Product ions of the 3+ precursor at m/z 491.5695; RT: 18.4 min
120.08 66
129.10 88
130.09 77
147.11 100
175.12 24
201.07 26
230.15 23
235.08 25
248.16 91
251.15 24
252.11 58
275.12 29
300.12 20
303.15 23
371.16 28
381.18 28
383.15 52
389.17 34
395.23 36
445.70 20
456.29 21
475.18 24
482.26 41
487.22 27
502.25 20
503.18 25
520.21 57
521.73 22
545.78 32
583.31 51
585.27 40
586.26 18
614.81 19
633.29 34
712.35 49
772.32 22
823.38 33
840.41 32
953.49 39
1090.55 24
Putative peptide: MNHHLQETSFTK 99%
Modifications: none
Intensity explained: 79%
Bond coverage: 9 of 11
Residues the ladder does not order: M1-H3
Peak labels:
- immonium F, 120.08
- y1-H2O, 129.10
- y1-NH3, 130.09
- y1, 147.11
- y2-H2O, 230.15
- y2, 248.16
- HL internal, 251.15
- NH internal, 252.11
- HH internal, 275.12
- b6^2+, 381.18
- b3, 383.15
- NHH internal, 389.17
- y3, 395.23
- b7^2+, 445.70
- y4, 482.26
- b8-H2O^2+, 487.22
- NHHL internal, 502.25
- b4-NH3, 503.18
- b4, 520.21
- y9^2+, 545.78
- y5, 583.31
- b5, 633.29
- y6, 712.35
- y7-NH3, 823.38
- y7, 840.41
- y8, 953.49
- y9, 1090.55

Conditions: Source organism: Homo sapiens. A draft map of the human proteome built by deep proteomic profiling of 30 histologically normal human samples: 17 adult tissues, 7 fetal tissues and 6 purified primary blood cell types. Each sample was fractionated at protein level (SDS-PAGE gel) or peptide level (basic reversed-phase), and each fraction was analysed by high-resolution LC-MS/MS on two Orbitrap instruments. Sample conditions: clinical group: histologically normal; time: adult; material: CD4+ T cells; extract: basic reversed-phase peptide fractionation; method: basic reversed-phase fractionation, LTQ Orbitrap Elite; fraction: 01. Fragmentation | HCD.